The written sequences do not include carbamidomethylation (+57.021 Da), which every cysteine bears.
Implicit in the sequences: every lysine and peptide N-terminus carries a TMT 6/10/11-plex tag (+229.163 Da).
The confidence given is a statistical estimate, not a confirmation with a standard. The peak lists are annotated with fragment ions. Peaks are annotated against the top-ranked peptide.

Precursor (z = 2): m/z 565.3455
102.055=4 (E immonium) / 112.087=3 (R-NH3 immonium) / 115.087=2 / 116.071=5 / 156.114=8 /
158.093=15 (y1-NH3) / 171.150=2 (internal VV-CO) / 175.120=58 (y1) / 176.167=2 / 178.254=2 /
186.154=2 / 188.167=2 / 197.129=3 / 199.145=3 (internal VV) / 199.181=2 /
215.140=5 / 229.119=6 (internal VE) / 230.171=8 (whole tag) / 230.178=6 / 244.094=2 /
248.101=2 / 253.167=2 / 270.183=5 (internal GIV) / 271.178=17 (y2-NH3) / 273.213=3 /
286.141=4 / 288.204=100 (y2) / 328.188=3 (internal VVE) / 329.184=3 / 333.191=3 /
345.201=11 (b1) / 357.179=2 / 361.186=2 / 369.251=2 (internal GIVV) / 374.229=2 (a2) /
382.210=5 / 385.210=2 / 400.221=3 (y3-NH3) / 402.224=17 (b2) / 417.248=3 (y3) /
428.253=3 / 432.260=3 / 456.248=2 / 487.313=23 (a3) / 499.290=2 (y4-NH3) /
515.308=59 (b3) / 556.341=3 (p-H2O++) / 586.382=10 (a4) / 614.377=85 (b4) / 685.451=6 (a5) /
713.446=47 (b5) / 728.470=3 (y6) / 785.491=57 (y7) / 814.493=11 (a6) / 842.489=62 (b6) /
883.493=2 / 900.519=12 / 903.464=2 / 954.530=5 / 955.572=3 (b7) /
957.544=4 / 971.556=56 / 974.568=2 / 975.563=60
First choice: DGIVVEIR
Estimated confidence: 0.99
Modified residues: only the fixed ones
Chemical formula: C47[13C]4H89N12[15N]O15
Calculated monoisotopic mass: 1128.6706 Da
Precursor mass error: +5.2 ppm
Bond coverage: 7 of 7
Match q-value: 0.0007
Organism: Desulfitobacterium hafniense
Measured neutral mass: 1128.676 Da

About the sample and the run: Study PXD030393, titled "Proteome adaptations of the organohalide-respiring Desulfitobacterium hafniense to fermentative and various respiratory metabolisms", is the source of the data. Origin (species): Desulfitobacterium hafniense DCB-2. The sample: strain: DCB-2; material: cells; extract: OFF-Gel peptide fraction; fraction: 01. Digestion: trypsin. Fragmentation: HCD; instrument: Orbitrap Fusion Lumos.